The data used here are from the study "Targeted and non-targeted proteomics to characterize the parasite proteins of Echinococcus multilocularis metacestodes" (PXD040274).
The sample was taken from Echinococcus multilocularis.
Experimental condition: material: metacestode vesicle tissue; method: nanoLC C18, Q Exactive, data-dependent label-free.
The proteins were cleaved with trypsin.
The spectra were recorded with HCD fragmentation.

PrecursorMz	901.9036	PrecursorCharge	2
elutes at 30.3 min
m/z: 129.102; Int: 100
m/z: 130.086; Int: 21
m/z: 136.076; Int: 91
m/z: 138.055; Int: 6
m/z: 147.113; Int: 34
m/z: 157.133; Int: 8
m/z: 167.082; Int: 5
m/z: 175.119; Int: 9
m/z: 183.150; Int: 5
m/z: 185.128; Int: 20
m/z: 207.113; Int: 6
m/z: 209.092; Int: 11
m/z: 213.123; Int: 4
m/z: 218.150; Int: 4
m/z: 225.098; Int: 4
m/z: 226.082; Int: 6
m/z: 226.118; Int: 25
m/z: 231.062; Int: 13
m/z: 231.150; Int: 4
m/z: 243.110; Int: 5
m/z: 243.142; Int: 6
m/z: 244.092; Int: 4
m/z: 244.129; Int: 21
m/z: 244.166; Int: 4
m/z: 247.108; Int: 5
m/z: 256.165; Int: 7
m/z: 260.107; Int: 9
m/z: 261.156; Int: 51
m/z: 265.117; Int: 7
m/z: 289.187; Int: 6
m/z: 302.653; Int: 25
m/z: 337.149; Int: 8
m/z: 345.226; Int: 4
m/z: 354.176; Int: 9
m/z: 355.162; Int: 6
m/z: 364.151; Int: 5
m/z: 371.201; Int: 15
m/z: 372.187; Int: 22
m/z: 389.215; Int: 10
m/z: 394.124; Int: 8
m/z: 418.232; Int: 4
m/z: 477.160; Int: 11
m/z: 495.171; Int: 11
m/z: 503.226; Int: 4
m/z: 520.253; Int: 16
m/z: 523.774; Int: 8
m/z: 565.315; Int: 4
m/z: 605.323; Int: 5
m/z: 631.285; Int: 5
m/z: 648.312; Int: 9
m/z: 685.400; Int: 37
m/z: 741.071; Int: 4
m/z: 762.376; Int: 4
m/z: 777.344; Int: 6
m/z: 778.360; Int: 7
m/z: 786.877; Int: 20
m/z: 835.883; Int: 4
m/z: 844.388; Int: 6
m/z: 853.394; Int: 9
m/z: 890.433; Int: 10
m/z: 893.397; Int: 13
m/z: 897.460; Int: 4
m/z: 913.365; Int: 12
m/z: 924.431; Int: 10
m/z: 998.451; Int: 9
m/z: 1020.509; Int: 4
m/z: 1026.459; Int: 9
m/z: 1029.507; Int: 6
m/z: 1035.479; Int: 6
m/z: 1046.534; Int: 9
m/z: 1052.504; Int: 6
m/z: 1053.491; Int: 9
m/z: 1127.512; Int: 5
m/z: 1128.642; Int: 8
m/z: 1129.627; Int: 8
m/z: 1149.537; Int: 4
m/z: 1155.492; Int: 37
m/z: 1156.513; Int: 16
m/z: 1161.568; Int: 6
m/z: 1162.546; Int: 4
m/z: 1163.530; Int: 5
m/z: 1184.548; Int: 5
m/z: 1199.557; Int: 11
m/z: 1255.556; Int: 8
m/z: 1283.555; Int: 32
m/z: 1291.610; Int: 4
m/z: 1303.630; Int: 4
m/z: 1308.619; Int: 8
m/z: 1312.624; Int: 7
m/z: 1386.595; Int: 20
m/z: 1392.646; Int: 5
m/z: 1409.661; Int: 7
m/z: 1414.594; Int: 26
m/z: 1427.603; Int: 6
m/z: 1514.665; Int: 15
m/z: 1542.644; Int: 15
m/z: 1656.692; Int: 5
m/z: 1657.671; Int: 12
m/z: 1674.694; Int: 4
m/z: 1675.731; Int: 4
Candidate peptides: {"DDYTFDRLEQMQNK": "99%"}
Mods: none
Molecular formula: C76H115N21O28S
Share of listed intensity explained: 64%
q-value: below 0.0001
Peak identities: y1-H2O at 129.10; y1-NH3 at 130.09; immonium Y at 136.08; y1 at 147.11; b2 at 231.06; int. QN at 243.11; y2-H2O at 243.14; y2-NH3 at 244.13; int. YT-H2O at 247.11; int. QM at 260.11; y2 at 261.16; int. YT at 265.12; int. TFD at 364.15; y3-H2O at 371.20; y3-NH3 at 372.19; y3 at 389.22; b3 at 394.12; b4-H2O at 477.16; b4 at 495.17; y4-NH3 at 503.23; y4 at 520.25; y8++ at 523.77; y5-NH3 at 631.29; y5 at 648.31; y6 at 777.34; y12-NH3++ at 778.36; y12++ at 786.88; y13-NH3++ at 835.88; y13++ at 844.39; y7 at 890.43; parent-NH3++ at 893.40; b7 at 913.37; a8 at 998.45; b8 at 1026.46; y8-NH3 at 1029.51; y8 at 1046.53; b9 at 1155.49; y9 at 1161.57; a10 at 1255.56; b10 at 1283.56; y10-NH3 at 1291.61; y10 at 1308.62; a11 at 1386.60; y11-NH3 at 1392.65; b11 at 1414.59; b12 at 1542.64; b13 at 1656.69